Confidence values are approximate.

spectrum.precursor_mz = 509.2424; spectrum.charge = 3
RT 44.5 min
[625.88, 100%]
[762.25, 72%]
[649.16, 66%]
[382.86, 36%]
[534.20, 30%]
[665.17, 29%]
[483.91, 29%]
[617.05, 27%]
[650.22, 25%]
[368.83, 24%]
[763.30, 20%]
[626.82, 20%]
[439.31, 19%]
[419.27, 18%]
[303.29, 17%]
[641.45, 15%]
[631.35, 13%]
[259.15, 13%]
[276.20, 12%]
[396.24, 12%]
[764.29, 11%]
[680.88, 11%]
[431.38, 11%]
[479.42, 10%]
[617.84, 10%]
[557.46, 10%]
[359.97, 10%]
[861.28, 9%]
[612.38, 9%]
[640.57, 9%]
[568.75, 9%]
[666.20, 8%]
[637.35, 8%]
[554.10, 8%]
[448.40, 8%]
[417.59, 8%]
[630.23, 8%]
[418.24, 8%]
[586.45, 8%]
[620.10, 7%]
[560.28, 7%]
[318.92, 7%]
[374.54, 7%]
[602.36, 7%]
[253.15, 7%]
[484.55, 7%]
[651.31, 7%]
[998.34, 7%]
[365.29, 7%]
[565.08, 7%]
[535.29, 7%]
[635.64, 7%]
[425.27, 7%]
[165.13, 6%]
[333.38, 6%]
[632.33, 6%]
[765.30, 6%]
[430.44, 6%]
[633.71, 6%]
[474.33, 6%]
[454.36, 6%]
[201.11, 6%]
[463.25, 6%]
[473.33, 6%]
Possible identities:
  FQHDHVLDDMLR (prob. 99%)
PTMs: none
Calculated monoisotopic mass: 1524.7143 Da
Bond coverage: 8 of 11
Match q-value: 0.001
Precursor neutral mass: 1524.705 Da
Peak annotations:
[625.88, 100%] y10++
[762.25, 72%] y6
[649.16, 66%] y5
[382.86, 36%] b6++
[534.20, 30%] y4
[665.17, 29%] b5
[483.91, 29%] unassigned
[617.05, 27%] unassigned
[650.22, 25%] y5 isotope
[368.83, 24%] unassigned
[763.30, 20%] y6 isotope
[626.82, 20%] unassigned
[439.31, 19%] b7++
[419.27, 18%] y3
[303.29, 17%] unassigned
[641.45, 15%] unassigned
[631.35, 13%] unassigned
[259.15, 13%] unassigned
[276.20, 12%] b2
[396.24, 12%] unassigned
[764.29, 11%] unassigned
[680.88, 11%] y11-H2O++
[431.38, 11%] y7++
[479.42, 10%] unassigned
[617.84, 10%] unassigned
[557.46, 10%] y9++
[359.97, 10%] unassigned
[861.28, 9%] y7
[612.38, 9%] unassigned
[640.57, 9%] unassigned
[568.75, 9%] unassigned
[666.20, 8%] b5 isotope
[637.35, 8%] unassigned
[554.10, 8%] b9++
[448.40, 8%] unassigned
[417.59, 8%] unassigned
[630.23, 8%] unassigned
[418.24, 8%] unassigned
[586.45, 8%] unassigned
[620.10, 7%] unassigned
[560.28, 7%] unassigned
[318.92, 7%] unassigned
[374.54, 7%] unassigned
[602.36, 7%] unassigned
[253.15, 7%] unassigned
[484.55, 7%] unassigned
[651.31, 7%] unassigned
[998.34, 7%] y8
[365.29, 7%] unassigned
[565.08, 7%] unassigned
[535.29, 7%] y4 isotope
[635.64, 7%] unassigned
[425.27, 7%] unassigned
[165.13, 6%] unassigned
[333.38, 6%] unassigned
[632.33, 6%] unassigned
[765.30, 6%] unassigned
[430.44, 6%] unassigned
[633.71, 6%] unassigned
[474.33, 6%] unassigned
[454.36, 6%] unassigned
[201.11, 6%] unassigned
[463.25, 6%] unassigned
[473.33, 6%] unassigned

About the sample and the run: The analysed material came from Pseudomonas putida KT2440. The sample: strain: KT2440; material: soluble cell lysate, Ni-Sepharose eluate; treatment: His6-PhaF bait pull-down; medium: M63 nitrogen-limited minimal medium with 15 mM sodium octanoate; time: 24 hours; extract: Ni-Sepharose affinity elution. Enzyme: trypsin. Instrument: LTQ Orbitrap Velos, CID. Fragment masses are of low resolution, good to about 0.5 m/z.